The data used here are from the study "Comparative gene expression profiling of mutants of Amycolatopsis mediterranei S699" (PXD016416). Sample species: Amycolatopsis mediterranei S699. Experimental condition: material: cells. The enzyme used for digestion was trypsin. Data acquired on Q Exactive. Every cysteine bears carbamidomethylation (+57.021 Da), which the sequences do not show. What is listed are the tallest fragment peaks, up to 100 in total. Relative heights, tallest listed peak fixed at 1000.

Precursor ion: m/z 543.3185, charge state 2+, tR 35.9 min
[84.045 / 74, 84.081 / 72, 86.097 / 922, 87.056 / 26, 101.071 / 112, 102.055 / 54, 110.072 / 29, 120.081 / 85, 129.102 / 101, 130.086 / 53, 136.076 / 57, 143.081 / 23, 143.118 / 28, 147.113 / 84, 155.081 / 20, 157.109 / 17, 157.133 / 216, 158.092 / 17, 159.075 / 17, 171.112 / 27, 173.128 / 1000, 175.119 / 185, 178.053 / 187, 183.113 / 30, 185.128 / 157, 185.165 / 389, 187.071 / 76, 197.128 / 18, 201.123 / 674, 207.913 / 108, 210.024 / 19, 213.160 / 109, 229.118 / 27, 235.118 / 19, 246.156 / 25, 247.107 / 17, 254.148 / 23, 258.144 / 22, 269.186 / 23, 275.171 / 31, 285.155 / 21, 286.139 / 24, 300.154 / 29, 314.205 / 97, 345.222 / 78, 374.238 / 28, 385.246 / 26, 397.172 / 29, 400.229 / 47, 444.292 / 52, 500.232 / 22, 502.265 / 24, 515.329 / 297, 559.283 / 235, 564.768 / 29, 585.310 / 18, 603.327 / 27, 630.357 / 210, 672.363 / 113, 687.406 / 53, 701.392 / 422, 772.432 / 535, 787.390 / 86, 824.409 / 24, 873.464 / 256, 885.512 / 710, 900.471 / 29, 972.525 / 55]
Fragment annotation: [(175.119, "y1 +R"), (246.156, "y2 +A"), (345.222, "y3 +V"), (444.292, "y4 +V"), (515.329, "y5 +A"), (630.357, "y6 +D"), (701.392, "y7 +A"), (772.432, "y8 +A"), (885.512, "y9 +L"), (201.123, "b2 +TV"), (314.205, "b3 +L"), (385.246, "b4 +A"), (157.109, "y1-H2O"), (158.092, "y1-NH3"), (183.113, "b2-H2O"), (173.128, "a2"), (143.081, "int(AA)"), (143.118, "int(AV-CO)"), (157.133, "int(LA-CO)"), (159.075, "int(AD-CO)"), (171.112, "int(AV)"), (185.128, "int(LA)"), (187.071, "int(AD)"), (286.139, "int(DAV)"), (86.097, "immonium L/I")]
Peptide matches:
* TVLAADAVVAR: confident, 99%
Modified residues: none | Molecular formula: C47H84N14O15 | Error: -1.5 ppm | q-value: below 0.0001 | Protein match: Glycosyl transferase (RAM_38040, A0A9R0P4J2) | Protein positions: 135-145 | Taxon: Amycolatopsis mediterranei | Residues the ladder does not order: T1-V2
Looks chimeric with: LVGEVDVVGAK (2+, m/z 543.31): y1 147.113, b2 213.160, y3 275.171, y4 374.238, y7 687.406, y9 873.464